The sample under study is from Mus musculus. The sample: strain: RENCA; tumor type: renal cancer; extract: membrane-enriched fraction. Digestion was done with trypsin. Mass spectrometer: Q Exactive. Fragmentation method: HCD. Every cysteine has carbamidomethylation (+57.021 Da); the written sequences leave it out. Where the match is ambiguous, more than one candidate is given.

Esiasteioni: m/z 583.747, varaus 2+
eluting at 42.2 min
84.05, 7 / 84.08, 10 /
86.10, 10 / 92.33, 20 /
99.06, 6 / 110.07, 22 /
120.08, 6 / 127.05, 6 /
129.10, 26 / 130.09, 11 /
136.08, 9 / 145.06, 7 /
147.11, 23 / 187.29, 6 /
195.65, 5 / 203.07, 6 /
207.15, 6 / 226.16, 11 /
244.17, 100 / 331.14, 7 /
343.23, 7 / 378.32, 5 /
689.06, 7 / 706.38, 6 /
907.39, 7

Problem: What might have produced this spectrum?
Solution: GSDDGCTMVPK (99%)

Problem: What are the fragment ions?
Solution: 84.08 is imm. K-NH3 | 127.05 is b2-H2O | 129.10 is y1-H2O | 130.09 is y1-NH3 | 145.06 is b2 | 147.11 is y1 | 203.07 is internal SD | 226.16 is y2-H2O | 244.17 is y2 | 343.23 is y3

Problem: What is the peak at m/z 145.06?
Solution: Peak m/z 145.06 -> b2: the first 2 residues (GS), charge 1+.

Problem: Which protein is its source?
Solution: Sphingomyelin phosphodiesterase 2 (Smpd2, O70572), residues 209 to 219.

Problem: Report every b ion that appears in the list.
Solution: b2.